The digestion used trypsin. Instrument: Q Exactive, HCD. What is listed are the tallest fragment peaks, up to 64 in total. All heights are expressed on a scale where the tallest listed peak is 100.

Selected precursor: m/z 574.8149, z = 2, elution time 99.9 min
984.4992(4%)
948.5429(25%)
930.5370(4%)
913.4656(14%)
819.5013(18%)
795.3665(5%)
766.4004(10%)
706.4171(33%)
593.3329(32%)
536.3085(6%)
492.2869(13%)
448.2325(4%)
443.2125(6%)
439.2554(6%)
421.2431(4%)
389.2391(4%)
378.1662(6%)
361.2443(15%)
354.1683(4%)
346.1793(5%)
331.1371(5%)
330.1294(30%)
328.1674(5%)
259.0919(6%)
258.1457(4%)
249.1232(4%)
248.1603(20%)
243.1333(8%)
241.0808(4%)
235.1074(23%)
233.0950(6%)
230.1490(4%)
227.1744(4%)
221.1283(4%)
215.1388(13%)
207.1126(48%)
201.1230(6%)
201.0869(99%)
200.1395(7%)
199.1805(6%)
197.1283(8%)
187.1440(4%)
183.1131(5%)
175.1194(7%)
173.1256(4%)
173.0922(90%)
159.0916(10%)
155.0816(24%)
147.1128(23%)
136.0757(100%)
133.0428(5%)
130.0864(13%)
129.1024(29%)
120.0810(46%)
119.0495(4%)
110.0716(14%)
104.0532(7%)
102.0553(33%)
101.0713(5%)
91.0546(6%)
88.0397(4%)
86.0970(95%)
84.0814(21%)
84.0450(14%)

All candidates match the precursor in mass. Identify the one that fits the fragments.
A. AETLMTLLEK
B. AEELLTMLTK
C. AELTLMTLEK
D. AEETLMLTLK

Answer: B, AEELLTMLTK.

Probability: 0.99
Interpreted peaks:
201.09: b2
86.10: imm. L/I
173.09: a2
102.06: imm. E
706.42: y6
593.33: y5
330.13: b3
129.10: y1-H2O
948.54: y8
147.11: y1
84.08: imm. K-NH3
248.16: y2
819.50: y7
361.24: y3
84.05: imm. E-H2O
130.09: y1-NH3
492.29: y4
215.14: LT internal
197.13: LT-H2O internal
243.13: EL internal
104.05: imm. M
259.09: EE internal
443.21: b4
233.10: TM internal
199.18: LL-CO internal
328.17: LTM-H2O internal
346.18: LTM internal
230.15: y2-H2O
241.08: EE-H2O internal
187.14: LT-CO internal
930.54: y8-H2O
984.50: b9-H2O
227.17: LL internal